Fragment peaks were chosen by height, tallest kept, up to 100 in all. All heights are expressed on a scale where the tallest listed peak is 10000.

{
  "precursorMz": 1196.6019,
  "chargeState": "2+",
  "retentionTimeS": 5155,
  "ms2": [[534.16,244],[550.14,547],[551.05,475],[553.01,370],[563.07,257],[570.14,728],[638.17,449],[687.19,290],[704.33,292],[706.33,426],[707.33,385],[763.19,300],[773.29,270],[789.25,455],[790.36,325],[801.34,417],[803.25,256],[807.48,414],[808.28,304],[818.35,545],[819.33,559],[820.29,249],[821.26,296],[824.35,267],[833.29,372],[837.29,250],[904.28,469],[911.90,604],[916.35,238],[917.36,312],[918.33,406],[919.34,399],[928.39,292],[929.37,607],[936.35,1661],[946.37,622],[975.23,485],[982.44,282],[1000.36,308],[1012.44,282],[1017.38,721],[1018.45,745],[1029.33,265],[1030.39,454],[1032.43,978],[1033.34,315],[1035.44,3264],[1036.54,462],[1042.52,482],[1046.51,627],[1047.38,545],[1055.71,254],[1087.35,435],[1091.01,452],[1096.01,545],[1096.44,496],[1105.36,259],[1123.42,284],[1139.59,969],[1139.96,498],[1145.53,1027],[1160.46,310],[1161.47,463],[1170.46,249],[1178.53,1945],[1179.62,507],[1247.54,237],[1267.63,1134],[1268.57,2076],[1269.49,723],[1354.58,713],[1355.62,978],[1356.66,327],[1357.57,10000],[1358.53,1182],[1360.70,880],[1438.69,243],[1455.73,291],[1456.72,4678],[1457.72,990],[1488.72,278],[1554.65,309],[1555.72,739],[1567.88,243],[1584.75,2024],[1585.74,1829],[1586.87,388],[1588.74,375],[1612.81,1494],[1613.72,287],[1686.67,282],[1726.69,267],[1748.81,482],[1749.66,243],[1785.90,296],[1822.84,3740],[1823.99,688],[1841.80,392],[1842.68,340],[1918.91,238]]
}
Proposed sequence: NPATGEPLGVVPDLGAAETEDAIR (0.99)
Chemical formula: C102H166N28O38
Theoretical neutral mass: 2391.1918 Da
Share of listed intensity explained: 54%
Bonds covered: 13 of 23
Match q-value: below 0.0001
Neutral mass: 2391.189 Da
Stretches of unproven order: A3-E6, P7-L8, P12-D13, G15-A16, T19-E20, D21-R24
Peaks accounted for:
570.14: b6
704.33: y6
819.33: b9-H2O
833.29: y7
837.29: b9
904.28: y8
911.90: y18++
918.33: b10-H2O
936.35: b10
1017.38: b11-H2O
1018.45: b11-NH3
1032.43: y10
1033.34: y10 13C
1035.44: b11
1036.54: b11 13C
1091.01: y22++
1139.59: y23++
1145.53: y11
1247.54: b13
1357.57: y13
1358.53: y13 13C
1360.70: b14
1438.69: y14-H2O
1456.72: y14
1457.72: y14 13C
1488.72: b16
1555.72: y15
1612.81: y16
1613.72: y16 13C
1822.84: y18
1823.99: y18 13C
1918.91: b20

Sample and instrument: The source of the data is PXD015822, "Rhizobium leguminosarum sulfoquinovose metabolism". organism=Rhizobium cf. leguminosarum. Recorded for this sample: material: whole cell lysate; treatment: sulfoquinovose. Digestion was done with trypsin. MS/MS on LTQ Orbitrap Elite, fragmentation by CID. Fragment tolerance: 0.5 m/z.